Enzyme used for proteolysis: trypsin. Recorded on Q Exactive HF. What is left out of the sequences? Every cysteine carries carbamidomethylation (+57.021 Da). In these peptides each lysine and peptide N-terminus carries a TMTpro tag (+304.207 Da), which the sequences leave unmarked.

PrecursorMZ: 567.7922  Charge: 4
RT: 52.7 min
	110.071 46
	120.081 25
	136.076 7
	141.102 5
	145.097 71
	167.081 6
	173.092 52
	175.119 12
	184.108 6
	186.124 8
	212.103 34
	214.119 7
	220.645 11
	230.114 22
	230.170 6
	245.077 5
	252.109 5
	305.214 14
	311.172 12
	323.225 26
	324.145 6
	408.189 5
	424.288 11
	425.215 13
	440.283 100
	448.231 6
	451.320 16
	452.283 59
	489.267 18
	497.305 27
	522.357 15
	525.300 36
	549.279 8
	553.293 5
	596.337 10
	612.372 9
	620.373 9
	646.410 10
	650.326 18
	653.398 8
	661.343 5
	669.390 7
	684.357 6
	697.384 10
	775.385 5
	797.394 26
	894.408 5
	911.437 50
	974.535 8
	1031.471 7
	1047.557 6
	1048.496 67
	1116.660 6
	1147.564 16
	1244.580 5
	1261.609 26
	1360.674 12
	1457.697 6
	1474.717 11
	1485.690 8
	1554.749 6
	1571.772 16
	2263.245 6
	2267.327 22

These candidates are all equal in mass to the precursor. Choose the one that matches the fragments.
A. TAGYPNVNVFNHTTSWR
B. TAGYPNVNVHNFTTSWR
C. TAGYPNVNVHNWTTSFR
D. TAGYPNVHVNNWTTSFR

Option B. Series b and y, matched ions: 11 for A, 13 for B, 10 for C and 8 for D.

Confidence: 0.99
Labelled peaks: y1 (175.119), y3 (448.231), y4 (549.279), y5 (650.326), y6 (797.394), y7 (911.437), y8 (1048.496), y9 (1147.564), y10 (1261.609), y11 (1360.674), y12 (1474.717), y13 (1571.772), b4 (697.384), y7-NH3 (894.408), y8-NH3 (1031.471), y10-NH3 (1244.580), y12-NH3 (1457.697), y13-NH3 (1554.749), a4 (669.390), internal PNV (311.172), internal PNVN (425.215), internal PNVNVH (661.343), imm. H (110.071), imm. F (120.081), imm. Y (136.076), intact tag (305.214)